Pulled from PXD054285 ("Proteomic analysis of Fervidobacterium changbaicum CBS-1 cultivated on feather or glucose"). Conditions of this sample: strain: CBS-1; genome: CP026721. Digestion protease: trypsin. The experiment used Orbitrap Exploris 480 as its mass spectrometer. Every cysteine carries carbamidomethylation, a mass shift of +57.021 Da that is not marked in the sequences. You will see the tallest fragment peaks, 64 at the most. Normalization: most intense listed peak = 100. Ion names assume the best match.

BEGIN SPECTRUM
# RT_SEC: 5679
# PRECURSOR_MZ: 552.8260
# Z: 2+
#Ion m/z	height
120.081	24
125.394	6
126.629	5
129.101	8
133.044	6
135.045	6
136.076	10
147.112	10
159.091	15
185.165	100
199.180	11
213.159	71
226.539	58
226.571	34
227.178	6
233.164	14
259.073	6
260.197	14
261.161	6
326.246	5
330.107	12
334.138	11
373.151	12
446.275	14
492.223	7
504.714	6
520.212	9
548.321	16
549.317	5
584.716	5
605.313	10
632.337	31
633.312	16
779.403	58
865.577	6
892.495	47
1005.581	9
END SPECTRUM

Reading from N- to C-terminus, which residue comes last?
K, that is, lysine.

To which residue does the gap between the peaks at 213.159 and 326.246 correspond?
The gap amounts to 113.087; the matching residue is leucine or isoleucine (L/I) at residue mass 113.084.

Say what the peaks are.
147.112: y1 +K | 260.197: y2 +I | 446.275: y3 +W | 632.337: y5 +GE | 779.403: y6 +F | 892.495: y7 +I | 1005.581: y8 +L | 213.159: b2 +VL | 326.246: b3 +I | 129.101: y1-18 | 185.165: a2 | 233.164: int. IF-28 | 261.161: int. IF | 334.138: int. FGE | 373.151: int. GEW | 120.081: immonium F | 159.091: immonium W

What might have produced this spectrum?
VLIFGEWIK, probability 99%